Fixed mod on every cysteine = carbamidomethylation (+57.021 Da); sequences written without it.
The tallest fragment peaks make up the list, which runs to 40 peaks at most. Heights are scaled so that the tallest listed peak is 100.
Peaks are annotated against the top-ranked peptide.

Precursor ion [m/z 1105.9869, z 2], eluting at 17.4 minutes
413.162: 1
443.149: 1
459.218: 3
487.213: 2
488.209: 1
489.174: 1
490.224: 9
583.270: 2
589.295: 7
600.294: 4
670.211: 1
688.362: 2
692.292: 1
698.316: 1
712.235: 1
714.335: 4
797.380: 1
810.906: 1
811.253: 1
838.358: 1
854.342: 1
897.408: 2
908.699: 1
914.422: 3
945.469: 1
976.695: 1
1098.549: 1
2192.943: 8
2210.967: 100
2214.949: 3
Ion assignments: [(490.224, "y4"), (589.295, "y5"), (688.362, "y6"), (487.213, "b5"), (600.294, "b6"), (714.335, "b7"), (914.422, "b9"), (583.270, "b6-NH3"), (897.408, "b9-NH3"), (459.218, "a5"), (2210.967, "parent")]
Putative IDs:
1. GSNDLINEAYDDSEVVGEER, fairly confident
Modified residues: none; Formula: C90H139N25O40; Calculated mass: 2209.9611 Da; Bonds covered: 7 of 19; Taxon: Saccharomyces cerevisiae; Measured neutral mass: 2209.959 Da

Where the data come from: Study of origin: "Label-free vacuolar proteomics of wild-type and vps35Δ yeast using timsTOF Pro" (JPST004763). The sample was taken from Saccharomyces cerevisiae. Experimental condition: strain: BY4741; material: isolated vacuoles; genotype: vps35 deletion; time: stationary phase. The sample was digested using trypsin. Recorded on timsTOF Pro.